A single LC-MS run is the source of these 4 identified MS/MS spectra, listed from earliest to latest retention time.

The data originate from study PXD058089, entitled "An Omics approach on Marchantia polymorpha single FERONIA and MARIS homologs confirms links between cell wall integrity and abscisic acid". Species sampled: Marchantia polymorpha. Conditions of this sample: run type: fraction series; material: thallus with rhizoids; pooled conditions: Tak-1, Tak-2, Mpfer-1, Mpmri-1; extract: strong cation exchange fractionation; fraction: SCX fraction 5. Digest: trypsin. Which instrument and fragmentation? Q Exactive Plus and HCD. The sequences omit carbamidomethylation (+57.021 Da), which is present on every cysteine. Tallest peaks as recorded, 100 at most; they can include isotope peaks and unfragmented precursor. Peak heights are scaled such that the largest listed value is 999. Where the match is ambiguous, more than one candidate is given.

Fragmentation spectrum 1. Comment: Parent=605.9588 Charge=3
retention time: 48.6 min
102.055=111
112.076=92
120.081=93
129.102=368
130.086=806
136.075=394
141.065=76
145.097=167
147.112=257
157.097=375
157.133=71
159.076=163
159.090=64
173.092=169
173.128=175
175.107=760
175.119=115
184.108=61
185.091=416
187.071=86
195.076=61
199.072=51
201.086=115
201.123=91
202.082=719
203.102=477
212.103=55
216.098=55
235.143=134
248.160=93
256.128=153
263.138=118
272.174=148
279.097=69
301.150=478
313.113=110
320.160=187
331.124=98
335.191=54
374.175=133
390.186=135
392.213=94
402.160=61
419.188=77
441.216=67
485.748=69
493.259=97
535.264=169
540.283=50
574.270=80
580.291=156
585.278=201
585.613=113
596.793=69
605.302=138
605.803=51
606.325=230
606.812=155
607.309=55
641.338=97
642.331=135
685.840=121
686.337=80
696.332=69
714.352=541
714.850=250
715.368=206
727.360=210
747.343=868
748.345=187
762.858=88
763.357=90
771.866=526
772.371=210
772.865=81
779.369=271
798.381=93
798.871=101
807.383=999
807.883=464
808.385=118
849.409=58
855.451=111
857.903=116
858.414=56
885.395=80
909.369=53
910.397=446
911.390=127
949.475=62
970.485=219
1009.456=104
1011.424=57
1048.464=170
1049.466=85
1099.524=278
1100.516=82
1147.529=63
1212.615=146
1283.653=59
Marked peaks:
102.055 immonium E
120.081 immonium F
129.102 y1-H2O
130.086 y1-NH3
141.065 SA-H2O internal
145.097 TA-CO internal
147.112 y1
159.076 SA internal
173.092 TA internal
175.107 a2
185.091 b2-H2O
187.071 AD internal
203.102 b2
216.098 GSA internal
248.160 y2
256.128 b3-H2O
331.124 ADGS internal
335.191 y3
392.213 y4
485.748 y9^2
493.259 y5
580.291 y6
642.331 y12^2
685.840 y13^2
686.337 y13^2+i
714.352 y14^2
714.850 y14^2+i
727.360 y7
762.858 y15-H2O^2
763.357 y15-NH3^2
771.866 y15^2
772.371 y15^2+i
798.381 y16-H2O^2
798.871 y16-NH3^2
807.383 y16^2
807.883 y16^2+i
808.385 y16^2+2i
855.451 y8
857.903 y17^2
970.485 y9
1099.524 y10
1212.615 y11
1283.653 y12
Peptide: TTADGSALEDKFSTGSTK
Estimated probability: 0.99
Also possible: none found

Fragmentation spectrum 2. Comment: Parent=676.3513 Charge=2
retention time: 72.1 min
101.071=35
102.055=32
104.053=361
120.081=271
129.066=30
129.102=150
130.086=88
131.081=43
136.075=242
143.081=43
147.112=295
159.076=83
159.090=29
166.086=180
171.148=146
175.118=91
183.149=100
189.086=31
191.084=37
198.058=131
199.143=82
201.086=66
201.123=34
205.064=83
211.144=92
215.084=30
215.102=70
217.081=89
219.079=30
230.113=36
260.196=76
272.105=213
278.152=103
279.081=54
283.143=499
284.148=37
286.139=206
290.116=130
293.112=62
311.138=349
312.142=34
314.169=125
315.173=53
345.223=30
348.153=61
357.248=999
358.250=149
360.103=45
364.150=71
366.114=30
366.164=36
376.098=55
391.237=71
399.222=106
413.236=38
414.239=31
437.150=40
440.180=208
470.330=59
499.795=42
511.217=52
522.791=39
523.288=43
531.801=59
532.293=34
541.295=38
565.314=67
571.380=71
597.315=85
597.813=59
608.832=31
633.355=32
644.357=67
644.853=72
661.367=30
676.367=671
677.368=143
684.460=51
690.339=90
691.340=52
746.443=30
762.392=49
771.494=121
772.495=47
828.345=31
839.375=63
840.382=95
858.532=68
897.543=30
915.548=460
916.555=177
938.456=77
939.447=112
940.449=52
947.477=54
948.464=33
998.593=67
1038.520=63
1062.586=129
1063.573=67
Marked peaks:
104.053 immonium M
129.102 y1-H2O
130.086 y1-NH3
131.081 a2
147.112 y1
159.076 b2
260.196 y2
272.105 b3-H2O
290.116 b3
357.248 y3
358.250 y3+i
366.114 SMM[+15.9949] internal
437.150 b4
470.330 y4
522.791 y10-H2O^2
523.288 y10-H2O^2+i
565.314 y11-CH4SO^2
571.380 y5
597.315 y11^2
597.813 y11^2+i
684.460 y6
771.494 y7
772.495 y7+i
858.532 y8
897.543 y9-H2O
915.548 y9
916.555 y9+i
1062.586 y10
Peptide: ASMM[+15.9949]GSSLTIPIK
Estimated probability: 0.99
Also possible: none found

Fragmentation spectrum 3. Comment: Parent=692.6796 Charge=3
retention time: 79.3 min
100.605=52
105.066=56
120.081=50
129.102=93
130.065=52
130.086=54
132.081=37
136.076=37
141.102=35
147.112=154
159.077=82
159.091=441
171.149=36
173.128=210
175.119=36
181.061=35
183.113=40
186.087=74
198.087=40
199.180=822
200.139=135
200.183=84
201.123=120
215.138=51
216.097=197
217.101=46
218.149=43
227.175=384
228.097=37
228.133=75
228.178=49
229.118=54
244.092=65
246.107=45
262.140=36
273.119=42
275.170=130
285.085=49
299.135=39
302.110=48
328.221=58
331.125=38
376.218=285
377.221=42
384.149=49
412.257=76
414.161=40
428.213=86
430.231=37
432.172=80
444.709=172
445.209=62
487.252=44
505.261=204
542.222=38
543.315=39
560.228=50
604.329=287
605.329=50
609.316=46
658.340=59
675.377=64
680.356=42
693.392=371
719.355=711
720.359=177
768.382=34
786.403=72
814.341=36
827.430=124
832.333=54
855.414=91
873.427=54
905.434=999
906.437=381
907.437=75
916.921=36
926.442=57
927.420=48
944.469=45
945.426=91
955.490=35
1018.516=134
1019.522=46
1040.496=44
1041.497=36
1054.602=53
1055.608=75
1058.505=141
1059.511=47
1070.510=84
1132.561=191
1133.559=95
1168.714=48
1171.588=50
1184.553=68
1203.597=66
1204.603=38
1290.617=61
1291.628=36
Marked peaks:
129.102 y1-H2O
130.086 y1-NH3
147.112 y1
159.077 TG internal
159.091 immonium W
186.087 AN internal
198.087 QS-H2O internal
199.180 a2
200.139 y2-H2O
200.183 a2+i
201.123 y2-NH3
215.138 IT internal
216.097 QS internal
217.101 QS internal+i
218.149 y2
227.175 b2
228.097 TGS-H2O internal
228.133 NI internal
228.178 b2+i
229.118 VE internal
244.092 DQ internal
246.107 TGS internal
273.119 SAN internal
275.170 y3
302.110 WD internal
328.221 b3
331.125 DQS internal
376.218 y4
377.221 y4+i
444.709 y8-NH3^2
445.209 y8-NH3^2+i
487.252 y5-H2O
505.261 y5
543.315 b6
604.329 y6
605.329 y6+i
658.340 b7
719.355 y7
720.359 y7+i
768.382 b8-H2O
786.403 b8
855.414 b9-H2O
873.427 b9
905.434 y8
906.437 y8+i
907.437 y8+2i
916.921 y18-NH3^2
944.469 b10
1018.516 y9
1019.522 y9+i
1040.496 b11-H2O
1041.497 b11-H2O+i
1058.505 b11
1059.511 b11+i
1132.561 y10
1133.559 y10+i
1171.588 b12
1203.597 y11
1204.603 y11+i
Peptide: LITGSADQSANIWDVETGAK
Estimated probability: 0.99
Also possible: none found

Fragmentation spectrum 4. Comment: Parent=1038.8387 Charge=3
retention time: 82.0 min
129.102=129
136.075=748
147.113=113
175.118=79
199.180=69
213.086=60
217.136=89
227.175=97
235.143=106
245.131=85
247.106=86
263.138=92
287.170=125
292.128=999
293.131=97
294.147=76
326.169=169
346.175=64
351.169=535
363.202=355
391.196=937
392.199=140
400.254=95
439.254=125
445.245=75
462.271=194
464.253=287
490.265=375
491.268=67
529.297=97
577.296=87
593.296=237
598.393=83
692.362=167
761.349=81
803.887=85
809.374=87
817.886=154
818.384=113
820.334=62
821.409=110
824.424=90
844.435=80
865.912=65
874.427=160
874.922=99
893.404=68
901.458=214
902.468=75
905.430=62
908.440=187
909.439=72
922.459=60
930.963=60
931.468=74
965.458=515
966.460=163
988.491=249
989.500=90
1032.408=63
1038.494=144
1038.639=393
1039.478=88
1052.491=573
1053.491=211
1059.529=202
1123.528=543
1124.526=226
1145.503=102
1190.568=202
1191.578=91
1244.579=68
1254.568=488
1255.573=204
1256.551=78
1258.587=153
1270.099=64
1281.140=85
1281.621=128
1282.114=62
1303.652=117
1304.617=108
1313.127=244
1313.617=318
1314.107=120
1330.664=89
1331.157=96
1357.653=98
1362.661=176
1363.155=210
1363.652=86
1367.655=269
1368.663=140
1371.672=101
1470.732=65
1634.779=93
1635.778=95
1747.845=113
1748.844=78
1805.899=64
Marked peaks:
129.102 y1-H2O
136.075 immonium Y
147.113 y1
199.180 LI-CO internal
213.086 PD internal
217.136 IM-CO internal
227.175 LI internal
235.143 YV-CO internal
245.131 IM internal
263.138 YV internal
287.170 y3-CH4SO
292.128 b3
293.131 b3+i
294.147 y2
326.169 PDL internal
351.169 y3
363.202 a4
391.196 b4
392.199 b4+i
400.254 y4-CH4SO
439.254 PDLI internal
462.271 a5
464.253 y4
490.265 b5
491.268 b5+i
529.297 y5-CH4SO
577.296 b6
593.296 y5
692.362 y6
761.349 b15^2
809.374 b16-NH3^2
817.886 b16^2
818.384 b16^2+i
821.409 y7
844.435 y8-CH4SO
865.912 b17-NH3^2
874.427 b17^2
874.922 b17^2+i
893.404 b9
901.458 y9-CH4SO
902.468 y9-CH4SO+i
908.440 y8
909.439 y8+i
922.459 b18-NH3^2
930.963 b18^2
931.468 b18^2+i
965.458 y9
966.460 y9+i
988.491 y10-CH4SO
989.500 y10-CH4SO+i
1052.491 y10
1053.491 y10+i
1059.529 y20-NH3^2
1123.528 y11
1124.526 y11+i
1190.568 y12-CH4SO
1191.578 y12-CH4SO+i
1254.568 y12
1255.573 y12+i
1303.652 y13-CH4SO
1304.617 y25-NH3^2
1313.127 y25^2
1330.664 y26-CH4SO^2
1331.157 y26-CH4SO^2+i
1362.661 y26^2
1363.155 y26^2+i
1363.652 y26^2+2i
1367.655 y13
1368.663 y13+i
1747.845 b17
1748.844 b17+i
1805.899 y17
Peptide: GAYVVSDNSSSNKPDLIIMASGSEVEIGM[+15.9949]K
Estimated probability: 0.99
Also possible: none found